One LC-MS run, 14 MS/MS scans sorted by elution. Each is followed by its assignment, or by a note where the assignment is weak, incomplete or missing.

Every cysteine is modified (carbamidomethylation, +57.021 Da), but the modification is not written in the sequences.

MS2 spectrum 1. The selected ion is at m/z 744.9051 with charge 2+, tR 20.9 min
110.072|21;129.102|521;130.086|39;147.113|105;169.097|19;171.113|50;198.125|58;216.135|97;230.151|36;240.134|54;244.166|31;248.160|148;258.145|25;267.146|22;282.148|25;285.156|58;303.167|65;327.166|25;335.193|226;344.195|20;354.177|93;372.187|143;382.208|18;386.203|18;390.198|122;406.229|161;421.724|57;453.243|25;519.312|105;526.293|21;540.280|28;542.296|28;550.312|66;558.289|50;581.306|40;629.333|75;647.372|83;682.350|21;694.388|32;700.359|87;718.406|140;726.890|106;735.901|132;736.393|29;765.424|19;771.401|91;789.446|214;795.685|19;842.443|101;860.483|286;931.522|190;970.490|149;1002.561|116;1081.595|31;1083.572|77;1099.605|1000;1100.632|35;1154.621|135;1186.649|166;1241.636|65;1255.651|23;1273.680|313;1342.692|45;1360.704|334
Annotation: 147.11 -> y1 +K; 248.16 -> y2 +T; 335.19 -> y3 +S; 406.23 -> y4 +A; 519.31 -> y5 +L; 647.37 -> y6 +Q; 718.41 -> y7 +A; 789.45 -> y8 +A; 860.48 -> y9 +A; 931.52 -> y10 +A; 1002.56 -> y11 +A; 1099.61 -> y12 +P; 550.31 -> y12^2; 1186.65 -> y13 +S; 1273.68 -> y14 +S; 1360.70 -> y15 +S; 216.14 -> b2 +KS; 303.17 -> b3 +S; 390.20 -> b4 +S; 558.29 -> b6 +PA; 629.33 -> b7 +A; 700.36 -> b8 +A; 771.40 -> b9 +A; 386.20 -> b9^2; 842.44 -> b10 +A; 421.72 -> b10^2; 970.49 -> b11 +Q; 1083.57 -> b12 +L; 542.30 -> b12^2; 1154.62 -> b13 +A; 1241.64 -> b14 +S; 1342.69 -> b15 +T; 129.10 -> y1-H2O; 130.09 -> y1-NH3; 230.15 -> y2-H2O; 1081.60 -> y12-H2O; 1255.65 -> y14-H2O; 198.13 -> b2-H2O; 285.16 -> b3-H2O; 372.19 -> b4-H2O; 540.28 -> b6-H2O; 682.35 -> b8-H2O; 735.90 -> prec-H2O^2; 736.39 -> prec-NH3^2; 169.10 -> internal PA; 240.13 -> internal PAA; 327.17 -> internal SPAA; 382.21 -> internal PAAAA; 453.24 -> internal PAAAAA
Interpretation: KSSSPAAAAAQLASTK - 0.99
Elemental formula: C62H109N19O23
Calculated mass: 1487.7944 Da
Error: +0.9 ppm
Share of listed intensity explained: 92%
From protein: adenine phosphoribosyltransferase (SMACR_04987, A0A8S8ZF45)
Protein positions: 37-52
Neutral mass: 1487.796 Da

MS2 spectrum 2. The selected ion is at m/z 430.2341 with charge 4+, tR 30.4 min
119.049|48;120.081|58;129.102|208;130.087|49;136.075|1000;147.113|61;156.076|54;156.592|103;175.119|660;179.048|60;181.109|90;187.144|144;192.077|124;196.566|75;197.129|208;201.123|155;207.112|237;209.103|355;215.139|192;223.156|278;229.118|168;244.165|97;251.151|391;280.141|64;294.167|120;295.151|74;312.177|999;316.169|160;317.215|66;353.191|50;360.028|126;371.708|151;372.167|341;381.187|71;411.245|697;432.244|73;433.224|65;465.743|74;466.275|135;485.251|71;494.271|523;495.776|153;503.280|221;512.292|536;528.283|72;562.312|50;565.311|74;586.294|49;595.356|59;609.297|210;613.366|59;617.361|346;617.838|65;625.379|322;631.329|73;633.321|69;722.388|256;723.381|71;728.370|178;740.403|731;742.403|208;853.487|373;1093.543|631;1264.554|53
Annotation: 175.12 -> y1 +R; 312.18 -> y2 +H; 156.59 -> y2^2; 411.25 -> y3 +V; 512.29 -> y4 +T; 625.38 -> y5 +I; 740.40 -> y6 +D; 853.49 -> y7 +I; 495.78 -> y8^2 +H; 742.40 -> y13^2; 371.71 -> y13^4; 372.17 -> b3 +YAH; 485.25 -> b4 +I; 586.29 -> b5 +T; 728.37 -> b7 +AA; 433.22 -> b8^2 +H; 1093.54 -> b10 +ID; 294.17 -> y2-H2O; 295.15 -> y2-NH3; 722.39 -> y6-H2O; 723.38 -> y6-NH3; 207.11 -> a2; 181.11 -> internal AH-CO; 187.14 -> internal IT-CO; 197.13 -> internal IT-H2O; 201.12 -> internal TV; 209.10 -> internal AH; 215.14 -> internal IT; 223.16 -> internal HI-CO; 229.12 -> internal ID; 251.15 -> internal HI; 280.14 -> internal AAH; 381.19 -> internal TAAH; 136.08 -> immonium Y
Interpretation: YAHITAAHIDITVHR - 0.99
Elemental formula: C77H120N24O21
Calculated mass: 1716.9060 Da
Error: +0.8 ppm
Share of listed intensity explained: 75%
From protein: Uricase (SMACR_02127, A0A8S8ZWE1)
Protein positions: 105-119
Neutral mass: 1716.907 Da

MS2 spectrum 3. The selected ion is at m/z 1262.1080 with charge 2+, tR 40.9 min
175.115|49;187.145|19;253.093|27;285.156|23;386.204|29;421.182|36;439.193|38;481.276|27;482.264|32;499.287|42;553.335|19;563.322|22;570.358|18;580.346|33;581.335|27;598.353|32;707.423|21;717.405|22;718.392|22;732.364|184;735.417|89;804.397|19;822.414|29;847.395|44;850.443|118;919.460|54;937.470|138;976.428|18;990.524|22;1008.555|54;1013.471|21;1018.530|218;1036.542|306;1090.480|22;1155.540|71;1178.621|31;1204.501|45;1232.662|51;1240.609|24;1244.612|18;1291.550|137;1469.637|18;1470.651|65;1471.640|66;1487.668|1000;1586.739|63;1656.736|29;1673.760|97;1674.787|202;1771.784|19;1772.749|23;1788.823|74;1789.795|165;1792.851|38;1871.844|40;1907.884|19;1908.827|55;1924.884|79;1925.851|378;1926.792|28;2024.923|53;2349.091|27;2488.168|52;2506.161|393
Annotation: 732.36 -> y6; 847.40 -> y7 +D; 976.43 -> y8 +E; 1090.48 -> y9 +N; 1204.50 -> y10 +N; 1291.55 -> y11 +S; 1487.67 -> y13 +PV; 1586.74 -> y14 +V; 1673.76 -> y15 +S; 1925.85 -> y17 +HD; 2024.92 -> y18 +V; 386.20 -> b4; 499.29 -> b5 +L; 598.35 -> b6 +V; 735.42 -> b7 +H; 850.44 -> b8 +D; 937.47 -> b9 +S; 1036.54 -> b10 +V; 1232.66 -> b12 +PV; 2349.09 -> b22; 1470.65 -> y13-NH3; 1656.74 -> y15-NH3; 1771.78 -> y16-NH3; 1908.83 -> y17-NH3; 481.28 -> b5-H2O; 482.26 -> b5-NH3; 580.35 -> b6-H2O; 581.34 -> b6-NH3; 717.41 -> b7-H2O; 718.39 -> b7-NH3; 919.46 -> b9-H2O; 1018.53 -> b10-H2O; 187.15 -> a2; 570.36 -> a6; 707.42 -> a7; 253.09 -> internal HD; 285.16 -> internal IGN; 439.19 -> internal VHDS
Interpretation: TIGNLVHDSVPVSNNEDNNTVER - 0.99
Elemental formula: C103H167N33O41
Calculated mass: 2522.1997 Da
Error: +0.7 ppm
Share of listed intensity explained: 69%
From protein: serine--tRNA ligase (SMACR_07013, A0A8S8ZA81)
Protein positions: 119-141
Neutral mass: 2522.201 Da

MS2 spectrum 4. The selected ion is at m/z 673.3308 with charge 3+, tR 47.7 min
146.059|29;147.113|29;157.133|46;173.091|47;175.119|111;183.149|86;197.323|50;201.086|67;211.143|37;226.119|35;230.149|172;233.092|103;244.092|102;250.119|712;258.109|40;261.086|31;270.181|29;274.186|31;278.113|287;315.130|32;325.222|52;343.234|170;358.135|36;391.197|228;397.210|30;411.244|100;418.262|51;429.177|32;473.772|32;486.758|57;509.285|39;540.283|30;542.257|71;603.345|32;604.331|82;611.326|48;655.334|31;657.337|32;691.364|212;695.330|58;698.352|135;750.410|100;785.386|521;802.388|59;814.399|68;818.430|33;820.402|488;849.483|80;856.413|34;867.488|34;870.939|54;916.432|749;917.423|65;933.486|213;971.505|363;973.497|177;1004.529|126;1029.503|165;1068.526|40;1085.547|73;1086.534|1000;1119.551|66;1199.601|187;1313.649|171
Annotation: 175.12 -> y1 +R; 274.19 -> y2 +V; 411.24 -> y3 +H; 540.28 -> y4 +E; 611.33 -> y5 +A; 698.35 -> y6 +S; 785.39 -> y7 +S; 916.43 -> y8 +M; 1029.50 -> y9 +I; 1086.53 -> y10 +G; 1199.60 -> y11 +L; 1313.65 -> y12 +N; 657.34 -> y12^2; 814.40 -> y15^2 +ANE; 870.94 -> y16^2 +I; 278.11 -> b2 +NY; 391.20 -> b3 +I; 1068.53 -> y10-H2O; 261.09 -> b2-NH3; 250.12 -> a2; 173.09 -> internal AE-CO; 201.09 -> internal AE; 244.09 -> internal NE; 315.13 -> internal ANE; 358.14 -> internal NEN
Interpretation: NYIANENLGIMSSAEHVR - 0.99
Elemental formula: C85H136N26O29S
Calculated mass: 2016.9687 Da
Error: +0.9 ppm
Share of listed intensity explained: 59%
From protein: Uncharacterized protein (SMACR_02856, A0A8S8ZPR3)
Protein positions: 173-190
Neutral mass: 2016.971 Da

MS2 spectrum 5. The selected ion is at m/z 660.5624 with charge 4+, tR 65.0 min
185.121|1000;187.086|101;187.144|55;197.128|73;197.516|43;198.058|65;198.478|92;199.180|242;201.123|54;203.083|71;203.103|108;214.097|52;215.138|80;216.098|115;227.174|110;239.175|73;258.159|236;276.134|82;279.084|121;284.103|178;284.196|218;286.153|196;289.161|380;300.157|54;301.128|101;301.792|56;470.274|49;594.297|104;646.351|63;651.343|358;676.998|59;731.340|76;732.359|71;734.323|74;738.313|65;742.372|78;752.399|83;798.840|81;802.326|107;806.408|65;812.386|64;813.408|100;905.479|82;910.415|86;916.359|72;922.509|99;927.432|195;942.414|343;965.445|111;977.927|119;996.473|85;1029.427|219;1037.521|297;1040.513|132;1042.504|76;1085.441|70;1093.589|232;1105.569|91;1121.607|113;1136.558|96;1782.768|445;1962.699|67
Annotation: 289.16 -> y2 +NR; 802.33 -> y6; 916.36 -> y7 +N; 734.32 -> y12^2; 798.84 -> y13^2 +E; 1782.77 -> y14 +W; 942.41 -> y15^2 +T; 977.93 -> y16^2 +A; 284.20 -> b3 +AIV; 470.27 -> b4 +W; 965.45 -> y8-CH4SO; 910.42 -> y15-CH4SO^2
Interpretation: AIVWNTATWEMAHVLNHNM[Oxidation]DNR - 0.90
Elemental formula: C114H171N35O34S2
Calculated mass: 2638.2169 Da
Error: +1.4 ppm
Share of listed intensity explained: 25%
From protein: Uncharacterized protein (SMACR_01567, A0A8S9A1I9)
Protein positions: 133-154
Neutral mass: 2638.220 Da

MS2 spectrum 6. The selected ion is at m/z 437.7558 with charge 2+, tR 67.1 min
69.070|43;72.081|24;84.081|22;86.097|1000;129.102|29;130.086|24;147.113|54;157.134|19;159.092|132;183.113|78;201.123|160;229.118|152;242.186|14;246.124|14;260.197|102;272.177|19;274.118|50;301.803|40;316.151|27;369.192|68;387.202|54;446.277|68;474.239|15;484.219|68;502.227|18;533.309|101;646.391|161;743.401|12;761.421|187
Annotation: 147.11 -> y1 +K; 260.20 -> y2 +L; 446.28 -> y3 +W; 533.31 -> y4 +S; 646.39 -> y5 +L; 761.42 -> y6 +D; 229.12 -> b2 +ID; 129.10 -> y1-H2O; 130.09 -> y1-NH3; 242.19 -> y2-H2O; 201.12 -> a2; 246.12 -> internal SW-CO; 274.12 -> internal SW; 316.15 -> internal DLS; 369.19 -> internal LSW-H2O; 387.20 -> internal LSW; 502.23 -> internal DLSW; 84.08 -> immonium K-NH3; 86.10 -> immonium L/I; 159.09 -> immonium W
Interpretation: IDLSWLK - 0.99
Elemental formula: C42H67N9O11
Calculated mass: 873.4960 Da
Error: +1.2 ppm
Share of listed intensity explained: 88%
From protein: Beta-catenin-like protein 1 N-terminal domain-containing protein (SMACR_08676, A0A8S8ZMN8)
Protein positions: 118-124
Neutral mass: 873.497 Da

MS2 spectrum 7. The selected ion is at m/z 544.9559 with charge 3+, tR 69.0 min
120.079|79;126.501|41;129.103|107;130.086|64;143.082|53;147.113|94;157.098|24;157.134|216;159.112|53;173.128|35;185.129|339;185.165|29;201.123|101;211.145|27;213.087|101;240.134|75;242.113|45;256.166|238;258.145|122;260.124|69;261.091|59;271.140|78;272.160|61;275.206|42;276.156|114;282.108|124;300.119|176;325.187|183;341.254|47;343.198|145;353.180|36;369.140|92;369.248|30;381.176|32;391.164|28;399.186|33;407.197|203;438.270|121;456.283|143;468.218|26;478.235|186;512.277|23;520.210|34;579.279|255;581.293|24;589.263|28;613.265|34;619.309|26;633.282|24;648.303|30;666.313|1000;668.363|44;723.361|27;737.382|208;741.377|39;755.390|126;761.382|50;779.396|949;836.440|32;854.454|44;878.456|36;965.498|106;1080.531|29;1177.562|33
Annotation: 147.11 -> y1 +K; 276.16 -> y2 +E; 407.20 -> y3 +M; 478.24 -> y4 +A; 579.28 -> y5 +T; 666.31 -> y6 +S; 779.40 -> y7 +L; 878.46 -> y8 +V; 965.50 -> y9 +S; 1080.53 -> y10 +D; 1177.56 -> y11 +P; 185.13 -> b2 +IA; 256.17 -> b3 +A; 369.25 -> b4 +L; 456.28 -> b5 +S; 668.36 -> b7 +PD; 755.39 -> b8 +S; 854.45 -> b9 +V; 129.10 -> y1-H2O; 130.09 -> y1-NH3; 258.15 -> y2-H2O; 648.30 -> y6-H2O; 761.38 -> y7-H2O; 438.27 -> b5-H2O; 737.38 -> b8-H2O; 836.44 -> b9-H2O; 157.13 -> a2; 341.25 -> a4; 143.08 -> internal AA; 173.13 -> internal LS-CO; 201.12 -> internal LS; 213.09 -> internal PD; 242.11 -> internal STA-H2O; 260.12 -> internal STA; 261.09 -> internal ME; 272.16 -> internal ALS; 282.11 -> internal SPD-H2O; 300.12 -> internal SPD; 343.20 -> internal AALS; 391.16 -> internal STAM; 399.19 -> internal PDSV
Interpretation: IAALSPDSVLSTAMEK - 0.99
Elemental formula: C70H121N17O25S
Calculated mass: 1631.8440 Da
Error: +1.1 ppm
Share of listed intensity explained: 85%
From protein: Nucleoporin NUP188 (SMACR_02230, A0A8S8ZMT2)
Protein positions: 1166-1181
Neutral mass: 1631.846 Da

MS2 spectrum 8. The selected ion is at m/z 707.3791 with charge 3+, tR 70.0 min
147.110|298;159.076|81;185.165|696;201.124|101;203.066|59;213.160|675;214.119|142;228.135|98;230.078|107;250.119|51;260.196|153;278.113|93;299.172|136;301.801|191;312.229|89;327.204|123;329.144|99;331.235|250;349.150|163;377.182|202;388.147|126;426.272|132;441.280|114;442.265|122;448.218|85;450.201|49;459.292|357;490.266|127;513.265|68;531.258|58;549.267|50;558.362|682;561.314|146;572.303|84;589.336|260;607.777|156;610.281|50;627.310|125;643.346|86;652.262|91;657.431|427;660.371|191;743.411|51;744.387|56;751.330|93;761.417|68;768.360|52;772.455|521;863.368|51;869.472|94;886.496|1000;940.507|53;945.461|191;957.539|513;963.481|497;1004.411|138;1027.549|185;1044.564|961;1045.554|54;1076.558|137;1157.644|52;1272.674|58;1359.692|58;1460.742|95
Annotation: 147.11 -> y1 +K; 260.20 -> y2 +I; 331.24 -> y3 +A; 459.29 -> y4 +Q; 558.36 -> y5 +V; 657.43 -> y6 +V; 772.46 -> y7 +D; 886.50 -> y8 +N; 957.54 -> y9 +A; 1044.56 -> y10 +S; 1157.64 -> y11 +I; 1272.67 -> y12 +D; 1359.69 -> y13 +S; 1460.74 -> y14 +T; 213.16 -> b2 +VI; 312.23 -> b3 +V; 426.27 -> b4 +N; 589.34 -> b5 +Y; 660.37 -> b6 +A; 761.42 -> b7 +T; 963.48 -> b9 +SD; 1076.56 -> b10 +I; 441.28 -> y4-H2O; 442.27 -> y4-NH3; 869.47 -> y8-NH3; 940.51 -> y9-NH3; 1027.55 -> y10-NH3; 572.30 -> b5-NH3; 643.35 -> b6-NH3; 743.41 -> b7-H2O; 744.39 -> b7-NH3; 945.46 -> b9-H2O; 185.17 -> a2; 159.08 -> internal SA; 201.12 -> internal IS; 203.07 -> internal SD; 214.12 -> internal VN; 228.14 -> internal VQ; 230.08 -> internal ND; 250.12 -> internal NY-CO; 278.11 -> internal NY; 299.17 -> internal VQA; 327.20 -> internal IVN; 329.14 -> internal NDV; 349.15 -> internal NYA; 377.18 -> internal VNY; 388.15 -> internal SAND; 448.22 -> internal VNYA; 450.20 -> internal NYAT; 490.27 -> internal IVNY
Interpretation: VIVNYATSDISANDVVQAIK - 0.99
Elemental formula: C93H154N24O32
Calculated mass: 2119.1161 Da
Error: -0.3 ppm
Share of listed intensity explained: 89%
From protein: Putative trihydroxynaphthalene reductase (tih, A7DWM6)
Protein positions: 56-75
Neutral mass: 2119.115 Da

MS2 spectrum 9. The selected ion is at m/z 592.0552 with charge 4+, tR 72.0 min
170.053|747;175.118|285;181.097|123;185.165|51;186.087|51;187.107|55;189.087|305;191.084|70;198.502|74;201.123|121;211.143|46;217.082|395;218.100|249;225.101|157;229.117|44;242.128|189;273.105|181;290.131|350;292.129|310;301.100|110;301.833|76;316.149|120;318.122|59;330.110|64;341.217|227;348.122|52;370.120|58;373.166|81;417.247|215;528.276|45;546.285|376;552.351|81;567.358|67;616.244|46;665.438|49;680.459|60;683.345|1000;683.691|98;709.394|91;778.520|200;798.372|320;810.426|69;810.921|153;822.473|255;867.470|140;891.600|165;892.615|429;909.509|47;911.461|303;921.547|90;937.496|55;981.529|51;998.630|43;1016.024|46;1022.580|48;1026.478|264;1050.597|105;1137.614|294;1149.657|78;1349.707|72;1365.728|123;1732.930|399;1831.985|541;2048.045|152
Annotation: 175.12 -> y1 +R; 417.25 -> y3 +LE; 546.29 -> y4 +E; 683.35 -> y5 +H; 798.37 -> y6 +D; 911.46 -> y7 +L; 1026.48 -> y8 +D; 1349.71 -> y11 +PLI; 810.43 -> y13^2 +NR; 1732.93 -> y14 +L; 1831.99 -> y15 +V; 2048.05 -> y17 +SE; 318.12 -> b2 +WM; 528.28 -> y4-H2O; 1016.02 -> y17-NH3^2; 290.13 -> a2; 189.09 -> internal SE-CO; 201.12 -> internal EV-CO; 211.14 -> internal PL; 217.08 -> internal SE; 229.12 -> internal EV; 316.15 -> internal SEV; 330.11 -> internal MSE-H2O; 348.12 -> internal MSE
Interpretation: WMSEVLNRPLIDLDHELER - 0.99
Elemental formula: C104H165N29O32S
Calculated mass: 2364.1896 Da
Error: +0.9 ppm
Share of listed intensity explained: 50%
From protein: Pentafunctional AROM polypeptide (SMACR_02366, A0A8S8ZL03)
Protein positions: 876-894
Neutral mass: 2364.192 Da

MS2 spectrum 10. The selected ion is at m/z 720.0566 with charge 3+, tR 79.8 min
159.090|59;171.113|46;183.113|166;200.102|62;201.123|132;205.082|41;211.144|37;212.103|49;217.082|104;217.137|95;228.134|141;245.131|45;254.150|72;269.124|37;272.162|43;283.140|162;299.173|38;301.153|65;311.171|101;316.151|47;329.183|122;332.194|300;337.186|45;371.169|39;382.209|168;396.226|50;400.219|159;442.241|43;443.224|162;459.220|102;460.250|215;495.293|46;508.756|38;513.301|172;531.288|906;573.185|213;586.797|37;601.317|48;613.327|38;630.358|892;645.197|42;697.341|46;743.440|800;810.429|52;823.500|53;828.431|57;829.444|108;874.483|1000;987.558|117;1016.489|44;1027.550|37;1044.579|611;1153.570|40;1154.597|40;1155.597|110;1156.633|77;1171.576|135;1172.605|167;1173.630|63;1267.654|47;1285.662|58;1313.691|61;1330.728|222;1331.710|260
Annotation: 332.19 -> y3 +GQK; 460.25 -> y4 +Q; 531.29 -> y5 +A; 630.36 -> y6 +V; 743.44 -> y7 +L; 874.48 -> y8 +M; 987.56 -> y9 +L; 1044.58 -> y10 +G; 1330.73 -> y13 +GTQ; 228.13 -> b3 +GAV; 329.18 -> b4 +T; 400.22 -> b5 +A; 513.30 -> b6 +L; 828.43 -> b9 +SEV; 1171.58 -> b13; 442.24 -> y4-H2O; 443.22 -> y4-NH3; 613.33 -> y6-NH3; 1027.55 -> y10-NH3; 1155.60 -> y11-NH3; 1313.69 -> y13-NH3; 311.17 -> b4-H2O; 382.21 -> b5-H2O; 495.29 -> b6-H2O; 810.43 -> b9-H2O; 1153.57 -> b13-H2O; 1267.65 -> b14-NH3; 171.11 -> internal AV; 183.11 -> internal VT-H2O; 200.10 -> internal AQ; 201.12 -> internal VT; 217.08 -> internal SE; 217.14 -> internal LM-CO; 245.13 -> internal LM; 254.15 -> internal AVT-H2O; 272.16 -> internal AVT; 299.17 -> internal QGL; 316.15 -> internal SEV
Interpretation: GAVTALSEVGTQGLMLVAQGQK - 0.99
Elemental formula: C92H160N26O31S
Calculated mass: 2157.1464 Da
Error: +0.7 ppm
Share of listed intensity explained: 79%
From protein: Protein CFT1 (SMACR_04980, A0A8S8ZJS0)
Protein positions: 1156-1177
Neutral mass: 2157.148 Da

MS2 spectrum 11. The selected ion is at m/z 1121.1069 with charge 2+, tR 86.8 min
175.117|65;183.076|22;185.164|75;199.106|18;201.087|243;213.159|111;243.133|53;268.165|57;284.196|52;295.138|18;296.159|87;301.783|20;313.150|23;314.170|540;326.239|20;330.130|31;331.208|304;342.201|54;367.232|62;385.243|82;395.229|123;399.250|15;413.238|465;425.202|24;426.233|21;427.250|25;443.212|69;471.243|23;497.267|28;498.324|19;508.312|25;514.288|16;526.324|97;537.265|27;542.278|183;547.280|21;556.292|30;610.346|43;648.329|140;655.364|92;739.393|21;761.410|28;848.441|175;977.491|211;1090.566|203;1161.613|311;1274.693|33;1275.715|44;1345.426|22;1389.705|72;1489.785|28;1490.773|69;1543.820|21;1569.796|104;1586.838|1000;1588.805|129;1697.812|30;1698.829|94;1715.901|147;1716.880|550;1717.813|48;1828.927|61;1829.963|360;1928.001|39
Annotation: 175.12 -> y1 +R; 331.21 -> y3 +GV; 547.28 -> y5 +TD; 648.33 -> y6 +T; 761.41 -> y7 +I; 848.44 -> y8 +S; 977.49 -> y9 +E; 1090.57 -> y10 +L; 1161.61 -> y11 +A; 1274.69 -> y12 +L; 1489.79 -> y14 +TN; 1586.84 -> y15 +P; 1715.90 -> y16 +E; 1928.00 -> y18 +VI; 201.09 -> b2 +EA; 314.17 -> b3 +I; 413.24 -> b4 +V; 526.32 -> b5 +I; 655.36 -> b6 +E; 1569.80 -> y15-NH3; 1698.83 -> y16-NH3; 183.08 -> b2-H2O; 296.16 -> b3-H2O; 395.23 -> b4-H2O; 508.31 -> b5-H2O; 385.24 -> a4; 498.32 -> a5; 185.16 -> internal IV-CO; 199.11 -> internal PT; 213.16 -> internal IV; 243.13 -> internal IE; 284.20 -> internal AIV; 295.14 -> internal PTN-H2O; 313.15 -> internal PTN; 342.20 -> internal VIE; 426.23 -> internal PTNL; 497.27 -> internal PTNLA
Interpretation: EAIVIEPTNLALESITTDGVR - 0.99
Elemental formula: C97H165N25O35
Calculated mass: 2240.1900 Da
Error: +4.1 ppm
Share of listed intensity explained: 71%
From protein: Tag1 C-terminal domain-containing protein (SMACR_02390, A0A8S8ZPG7)
Protein positions: 118-138
Neutral mass: 2240.199 Da

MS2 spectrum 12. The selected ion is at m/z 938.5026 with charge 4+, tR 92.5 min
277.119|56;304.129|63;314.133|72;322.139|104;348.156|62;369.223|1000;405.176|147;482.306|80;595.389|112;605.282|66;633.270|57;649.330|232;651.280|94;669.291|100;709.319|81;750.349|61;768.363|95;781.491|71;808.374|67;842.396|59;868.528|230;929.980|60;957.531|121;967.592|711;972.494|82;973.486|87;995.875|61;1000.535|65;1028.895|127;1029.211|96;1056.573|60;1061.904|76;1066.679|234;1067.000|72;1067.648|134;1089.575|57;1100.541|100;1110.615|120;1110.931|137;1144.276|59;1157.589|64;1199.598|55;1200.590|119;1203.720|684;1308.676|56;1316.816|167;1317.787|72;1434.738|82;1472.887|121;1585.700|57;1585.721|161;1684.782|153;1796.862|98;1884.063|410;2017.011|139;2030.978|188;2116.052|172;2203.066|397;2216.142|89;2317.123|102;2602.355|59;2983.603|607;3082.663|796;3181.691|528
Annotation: 369.22 -> y3 +PPR; 482.31 -> y4 +I; 595.39 -> y5 +L; 781.49 -> y7 +SV; 868.53 -> y8 +S; 967.59 -> y9 +V; 1203.72 -> y11 +HV; 1316.82 -> y12 +I; 1472.89 -> y14 +GV; 1884.06 -> y19; 2983.60 -> y29; 3082.66 -> y30 +V; 3181.69 -> y31 +V; 322.14 -> b3 +GYT; 669.29 -> b6 +TM[Oxidation]V; 768.36 -> b7 +V; 304.13 -> b3-H2O; 405.18 -> b4-H2O; 651.28 -> b6-H2O; 750.35 -> b7-H2O; 348.16 -> internal TM[Oxidation]V
Interpretation: GYTTM[Oxidation]VVNGFNRPSVLDGPAADGVIHVVSSVLIPPR - 0.90
Elemental formula: C167H268N46O50S
Calculated mass: 3749.9563 Da
Error: +6.7 ppm
Share of listed intensity explained: 58%
From protein: FAS1 domain-containing protein (SMACR_01367, A0A8S8ZUV7)
Protein positions: 489-524
Neutral mass: 3749.981 Da

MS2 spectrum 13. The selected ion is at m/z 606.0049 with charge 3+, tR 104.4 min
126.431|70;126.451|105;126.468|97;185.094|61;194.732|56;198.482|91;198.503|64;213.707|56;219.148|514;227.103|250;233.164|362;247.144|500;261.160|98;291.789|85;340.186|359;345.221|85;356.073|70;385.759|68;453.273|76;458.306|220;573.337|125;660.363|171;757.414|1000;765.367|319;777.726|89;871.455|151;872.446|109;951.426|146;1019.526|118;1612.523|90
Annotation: 345.22 -> y3 +GIR; 458.31 -> y4 +I; 573.34 -> y5 +D; 660.36 -> y6 +S; 757.41 -> y7 +P; 871.46 -> y8 +N; 247.14 -> b2 +FV; 219.15 -> a2; 227.10 -> internal PE; 233.16 -> internal LF-CO; 261.16 -> internal LF; 340.19 -> internal PEL
Interpretation: FVVPELLFNPSDIGIR - 0.90
Elemental formula: C86H134N20O23
Calculated mass: 1814.9931 Da
Error: -0.1 ppm
Share of listed intensity explained: 68%
From protein: Uncharacterized protein (SMACR_03299, A0A8S9A290)
Protein positions: 320-335
Neutral mass: 1814.993 Da

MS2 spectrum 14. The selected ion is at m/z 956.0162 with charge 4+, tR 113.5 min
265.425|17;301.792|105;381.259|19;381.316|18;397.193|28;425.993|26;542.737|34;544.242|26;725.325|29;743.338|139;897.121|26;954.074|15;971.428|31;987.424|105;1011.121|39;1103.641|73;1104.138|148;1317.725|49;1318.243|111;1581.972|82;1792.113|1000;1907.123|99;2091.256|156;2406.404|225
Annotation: 1581.97 -> y14; 1792.11 -> y16 +PI; 1907.12 -> y17 +D; 954.07 -> y17^2; 2091.26 -> y19 +AI; 1103.64 -> y20^2 +D; 2406.40 -> y22 +SL; 544.24 -> internal PMSLD; 1104.14 -> y20^2 13C
Interpretation: SLPPMASSTAPM[Oxidation]PMSLDAIDPIPALELPPPIIPLRR - 0.20; or SLPPM[Oxidation]ASSTAPMPMSLDAIDPIPALELPPPIIPLRR - 0.20; or SLPPMASSTAPMPM[Oxidation]SLDAIDPIPALELPPPIIPLRR - 0.20
Too few site-determining ions to place the modification firmly.
Neutral mass: 3820.036 Da

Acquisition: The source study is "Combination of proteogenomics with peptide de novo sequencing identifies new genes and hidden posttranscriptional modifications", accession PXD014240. The analysed material came from Sordaria macrospora. Conditions of this sample: strain: R19027 (wild type); genotype: wild type; genome: PRJNA391581; material: mycelium; time: 7 days; medium: BMM liquid medium; method: trypsin digestion, pH 8. Digestion of the proteins employed trypsin.